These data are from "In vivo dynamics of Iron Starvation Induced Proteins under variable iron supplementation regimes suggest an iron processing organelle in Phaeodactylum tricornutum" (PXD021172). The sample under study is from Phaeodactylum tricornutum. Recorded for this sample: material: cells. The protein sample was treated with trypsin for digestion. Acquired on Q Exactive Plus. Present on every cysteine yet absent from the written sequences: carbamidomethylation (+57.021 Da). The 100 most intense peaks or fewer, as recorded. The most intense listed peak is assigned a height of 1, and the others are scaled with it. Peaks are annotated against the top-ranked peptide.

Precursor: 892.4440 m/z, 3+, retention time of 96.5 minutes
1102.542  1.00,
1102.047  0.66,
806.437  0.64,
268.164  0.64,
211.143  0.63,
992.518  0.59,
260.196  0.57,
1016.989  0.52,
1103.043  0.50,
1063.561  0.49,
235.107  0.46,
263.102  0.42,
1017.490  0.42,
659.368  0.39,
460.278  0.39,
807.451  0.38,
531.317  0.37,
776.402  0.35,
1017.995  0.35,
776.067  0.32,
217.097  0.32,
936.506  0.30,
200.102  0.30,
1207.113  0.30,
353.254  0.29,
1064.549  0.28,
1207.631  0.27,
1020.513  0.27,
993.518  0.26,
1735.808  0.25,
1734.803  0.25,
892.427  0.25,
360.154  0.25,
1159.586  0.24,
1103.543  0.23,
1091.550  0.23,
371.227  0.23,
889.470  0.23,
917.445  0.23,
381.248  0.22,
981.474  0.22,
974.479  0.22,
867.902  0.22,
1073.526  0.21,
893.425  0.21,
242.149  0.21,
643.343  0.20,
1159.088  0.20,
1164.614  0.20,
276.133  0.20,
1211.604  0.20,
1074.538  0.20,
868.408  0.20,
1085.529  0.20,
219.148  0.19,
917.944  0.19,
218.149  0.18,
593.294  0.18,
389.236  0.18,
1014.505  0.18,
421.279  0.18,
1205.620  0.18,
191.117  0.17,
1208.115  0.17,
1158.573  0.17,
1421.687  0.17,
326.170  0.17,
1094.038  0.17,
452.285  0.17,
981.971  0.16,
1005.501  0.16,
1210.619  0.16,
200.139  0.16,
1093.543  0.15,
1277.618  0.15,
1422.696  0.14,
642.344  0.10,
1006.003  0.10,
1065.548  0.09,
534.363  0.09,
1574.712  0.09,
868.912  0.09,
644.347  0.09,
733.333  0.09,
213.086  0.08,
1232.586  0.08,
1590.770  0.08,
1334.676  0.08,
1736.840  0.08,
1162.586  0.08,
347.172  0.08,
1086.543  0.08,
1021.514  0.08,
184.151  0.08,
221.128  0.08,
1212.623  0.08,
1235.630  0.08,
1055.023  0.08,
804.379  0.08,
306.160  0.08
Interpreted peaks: 200.102 is internal-AQ | 211.143 is internal-PL | 213.086 is internal-DP | 235.107 is a2 | 242.149 is internal-GLA | 260.196 is y2 | 263.102 is b2 | 268.164 is internal-PLG | 276.133 is internal-FQ | 326.170 is internal-DPL | 347.172 is internal-FQA | 360.154 is b3 | 371.227 is y3-H2O | 381.248 is internal-PLGL | 389.236 is y3 | 452.285 is internal-PLGLA | 460.278 is y4 | 531.317 is y5 | 642.344 is y6-NH3 | 643.343 is b6 | 644.347 is b6 isotope | 659.368 is y6 | 806.437 is y7 | 867.902 is y15^2 | 868.408 is y15^2 isotope | 868.912 is y15^2 2nd isotope | 917.445 is y16^2 | 917.944 is y16^2 isotope | 981.474 is y17^2 | 981.971 is y17^2 isotope | 992.518 is y8 | 993.518 is y8 isotope | 1016.989 is y18^2 | 1017.490 is y18^2 isotope | 1017.995 is y18^2 2nd isotope | 1063.561 is y9 | 1073.526 is y19^2 | 1093.543 is y20-NH3^2 | 1094.038 is y20-NH3^2 isotope | 1102.047 is y20^2 | 1102.542 is y20^2 isotope | 1103.043 is y20^2 2nd isotope | 1103.543 is y20^2 3rd isotope | 1158.573 is y21^2 | 1207.113 is y22^2 | 1210.619 is y10 | 1590.770 is y13 | 1734.803 is y15 | 1735.808 is y15 isotope
Candidate: FDPLGLAQVGSEQTFAWFQAAELK with a sodium ion in place of a proton (+21.982 Da) (unlocalised), probability 0.90
From protein: Uncharacterized protein (PTTT1_LOCUS52891, A0A8J9XAA0)
Location: 23-46
Species: Phaeodactylum tricornutum
Precursor neutral mass: 2674.310 Da